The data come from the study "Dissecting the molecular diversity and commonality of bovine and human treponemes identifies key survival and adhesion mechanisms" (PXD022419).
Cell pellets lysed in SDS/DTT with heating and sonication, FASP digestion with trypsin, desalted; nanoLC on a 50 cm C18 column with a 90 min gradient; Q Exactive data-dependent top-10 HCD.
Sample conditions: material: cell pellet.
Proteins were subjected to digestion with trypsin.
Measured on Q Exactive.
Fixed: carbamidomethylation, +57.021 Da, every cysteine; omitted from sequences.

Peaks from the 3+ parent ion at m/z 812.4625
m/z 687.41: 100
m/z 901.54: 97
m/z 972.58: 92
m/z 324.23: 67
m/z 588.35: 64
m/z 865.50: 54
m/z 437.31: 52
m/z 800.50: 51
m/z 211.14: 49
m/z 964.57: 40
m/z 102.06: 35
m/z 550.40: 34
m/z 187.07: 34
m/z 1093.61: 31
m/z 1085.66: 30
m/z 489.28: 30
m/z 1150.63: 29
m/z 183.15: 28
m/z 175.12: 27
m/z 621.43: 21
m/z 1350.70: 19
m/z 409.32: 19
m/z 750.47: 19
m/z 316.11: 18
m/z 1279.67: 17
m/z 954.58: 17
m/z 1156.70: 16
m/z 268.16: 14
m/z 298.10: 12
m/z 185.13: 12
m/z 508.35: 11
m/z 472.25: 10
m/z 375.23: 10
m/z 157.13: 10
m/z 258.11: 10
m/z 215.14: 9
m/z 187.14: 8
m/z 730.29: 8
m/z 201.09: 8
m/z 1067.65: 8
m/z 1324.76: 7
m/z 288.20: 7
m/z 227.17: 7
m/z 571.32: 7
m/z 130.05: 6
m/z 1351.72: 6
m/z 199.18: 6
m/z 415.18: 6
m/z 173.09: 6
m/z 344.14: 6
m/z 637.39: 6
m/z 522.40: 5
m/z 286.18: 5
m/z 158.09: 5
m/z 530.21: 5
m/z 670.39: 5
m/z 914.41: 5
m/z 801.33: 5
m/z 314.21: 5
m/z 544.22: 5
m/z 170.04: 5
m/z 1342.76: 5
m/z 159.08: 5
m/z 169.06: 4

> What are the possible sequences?
PLLIIAEDVEGEALATLVVNSLR - 99%

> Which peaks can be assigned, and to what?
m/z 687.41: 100 y6+
m/z 901.54: 97 y8+
m/z 972.58: 92 y9+
m/z 324.23: 67 b3+
m/z 588.35: 64 y5+
m/z 865.50: 54 b8+
m/z 437.31: 52 b4+
m/z 800.50: 51 y7+
m/z 211.14: 49 b2+
m/z 964.57: 40 b9+
m/z 102.06: 35 Imm-E
m/z 550.40: 34 b5+
m/z 187.07: 34 internal-EG
m/z 1093.61: 31 b10+
m/z 1085.66: 30 y10+
m/z 489.28: 30 y4+
m/z 1150.63: 29 b11+
m/z 183.15: 28 a2+
m/z 175.12: 27 y1+
m/z 621.43: 21 b6+
m/z 1350.70: 19 unassigned
m/z 409.32: 19 a4+
m/z 750.47: 19 b7+
m/z 316.11: 18 internal-AED
m/z 1279.67: 17 b12+
m/z 954.58: 17 y9-H2O+
m/z 1156.70: 16 y11+
m/z 268.16: 14 internal-LAT-H2O
m/z 298.10: 12 internal-AED-H2O
m/z 185.13: 12 internal-IA
m/z 508.35: 11 unassigned
m/z 472.25: 10 y4-NH3+
m/z 375.23: 10 y3+
m/z 157.13: 10 internal-IA-CO
m/z 258.11: 10 internal-GEA
m/z 215.14: 9 internal-TL
m/z 187.14: 8 internal-TL-CO
m/z 730.29: 8 unassigned
m/z 201.09: 8 internal-AE
m/z 1067.65: 8 y10-H2O+
m/z 1324.76: 7 y13-H2O+
m/z 288.20: 7 y2+
m/z 227.17: 7 internal-LL
m/z 571.32: 7 y5-NH3+
m/z 130.05: 6 unassigned
m/z 1351.72: 6 unassigned
m/z 199.18: 6 internal-LL-CO
m/z 415.18: 6 internal-AEDV
m/z 173.09: 6 internal-AT
m/z 344.14: 6 internal-EDV
m/z 637.39: 6 unassigned
m/z 522.40: 5 a5+
m/z 286.18: 5 internal-LAT
m/z 158.09: 5 y1-NH3+
m/z 530.21: 5 unassigned
m/z 670.39: 5 y6-NH3+
m/z 914.41: 5 unassigned
m/z 801.33: 5 unassigned
m/z 314.21: 5 internal-TLV
m/z 544.22: 5 unassigned
m/z 170.04: 5 unassigned
m/z 1342.76: 5 y13+
m/z 159.08: 5 internal-EG-CO
m/z 169.06: 4 internal-EG-H2O

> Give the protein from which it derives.
Chaperonin GroEL (groL, A0A0B7GQ81, Treponema phagedenis), residues 245 to 267; the same sequence is also encoded elsewhere (other genes: 2).

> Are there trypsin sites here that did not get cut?
Count: 0.